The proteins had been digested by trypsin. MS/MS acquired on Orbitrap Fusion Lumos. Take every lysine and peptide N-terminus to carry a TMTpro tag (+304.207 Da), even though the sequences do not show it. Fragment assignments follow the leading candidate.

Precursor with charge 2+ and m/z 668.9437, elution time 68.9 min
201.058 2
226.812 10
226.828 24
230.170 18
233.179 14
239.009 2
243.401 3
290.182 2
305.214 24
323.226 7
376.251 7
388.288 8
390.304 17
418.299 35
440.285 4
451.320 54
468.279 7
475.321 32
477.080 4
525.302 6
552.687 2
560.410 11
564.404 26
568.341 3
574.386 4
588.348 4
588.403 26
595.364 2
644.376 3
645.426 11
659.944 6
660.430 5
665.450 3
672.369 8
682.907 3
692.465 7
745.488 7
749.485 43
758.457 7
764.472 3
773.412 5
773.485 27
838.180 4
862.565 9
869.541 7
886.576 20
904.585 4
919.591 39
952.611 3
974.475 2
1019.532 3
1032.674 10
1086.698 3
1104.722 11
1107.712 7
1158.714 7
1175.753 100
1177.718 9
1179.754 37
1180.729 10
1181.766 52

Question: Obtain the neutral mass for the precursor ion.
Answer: In daltons, 1335.873, from (m/z − 1.00728) × 2.

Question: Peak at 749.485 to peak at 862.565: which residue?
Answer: The separation is 113.080, consistent with leucine or isoleucine (L/I) at residue mass 113.084.

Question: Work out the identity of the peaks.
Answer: 451.320 [y1], 564.404 [y2], 692.465 [y3], 749.485 [y4], 862.565 [y5], 919.591 [y6], 418.299 [b1], 475.321 [b2], 588.403 [b3], 645.426 [b4], 773.485 [b5], 886.576 [b6], 869.541 [b6-NH3], 390.304 [a1], 560.410 [a3], 745.488 [a5], 659.944 [p-H2O^2], 660.430 [p-NH3^2], 305.214 [cleaved tag]

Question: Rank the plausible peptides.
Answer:
1) LGIGQLK (prob. 0.99)